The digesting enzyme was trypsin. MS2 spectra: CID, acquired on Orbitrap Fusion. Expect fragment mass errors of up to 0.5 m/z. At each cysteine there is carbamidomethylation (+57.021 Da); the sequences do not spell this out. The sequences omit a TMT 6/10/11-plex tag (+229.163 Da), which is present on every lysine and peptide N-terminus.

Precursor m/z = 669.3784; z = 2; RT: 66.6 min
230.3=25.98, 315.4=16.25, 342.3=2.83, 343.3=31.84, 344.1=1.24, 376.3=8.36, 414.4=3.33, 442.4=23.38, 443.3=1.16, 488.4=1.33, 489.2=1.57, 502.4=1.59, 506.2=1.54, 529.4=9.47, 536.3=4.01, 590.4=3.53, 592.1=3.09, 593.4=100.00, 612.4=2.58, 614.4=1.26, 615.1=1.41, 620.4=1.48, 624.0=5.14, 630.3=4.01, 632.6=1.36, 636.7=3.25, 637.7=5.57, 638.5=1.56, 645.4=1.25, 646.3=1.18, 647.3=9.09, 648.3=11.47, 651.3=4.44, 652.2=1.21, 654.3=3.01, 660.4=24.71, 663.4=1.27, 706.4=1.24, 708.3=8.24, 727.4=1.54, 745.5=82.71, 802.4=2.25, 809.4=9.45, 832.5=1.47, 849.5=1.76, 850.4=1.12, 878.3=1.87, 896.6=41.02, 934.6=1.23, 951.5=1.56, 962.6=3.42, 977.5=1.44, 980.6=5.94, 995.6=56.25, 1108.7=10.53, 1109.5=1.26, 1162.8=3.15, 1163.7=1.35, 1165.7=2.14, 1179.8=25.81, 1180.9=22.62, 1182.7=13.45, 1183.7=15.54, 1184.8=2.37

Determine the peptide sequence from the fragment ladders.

Precursor m/z = 669.3784, charge = 2+, neutral mass = 1336.742 Da.

Reading from the C-terminal end, the y series starts at water plus a proton (19.018):
y1 376.3: +357.3 = K(+229.16)
y2 536.3: +160.0 = C(+57.02)
y3 593.4: +57.1 = G
y4 708.3: +114.9 = D
y5 809.4: +101.1 = T
y6 896.6: +87.2 = S
y7 995.6: +99.0 = V
Difference between MH+ and the last y ion: 342.1 = L/I with the terminal +229.16

We read the b series from the N-terminus, starting from a proton (1.007):
b1 343.3: +342.3 = L/I with the terminal +229.16
b2 442.4: +99.1 = V
b3 529.4: +87.0 = S
b4 630.3: +100.9 = T
b5 745.5: +115.2 = D
b6 802.4: +56.9 = G
b7 962.6: +160.2 = C(+57.02)
From the last b ion up to MH+ less water: 357.1 = K(+229.16)

Matched to IVSTDGCK, 1336.743 Da calc. These steps cannot tell L from I.

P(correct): 99%
Peak identities:
a1: 315.4
b1: 343.3
y1: 376.3
a2: 414.4
b2: 442.4
b2 13C: 443.3
b3: 529.4
y2: 536.3
y3: 593.4
b4-H2O: 612.4
b4: 630.3
precursor-H2O(2+): 660.4
y4: 708.3
b5: 745.5
b6: 802.4
y5: 809.4
y6: 896.6
b7: 962.6
y7: 995.6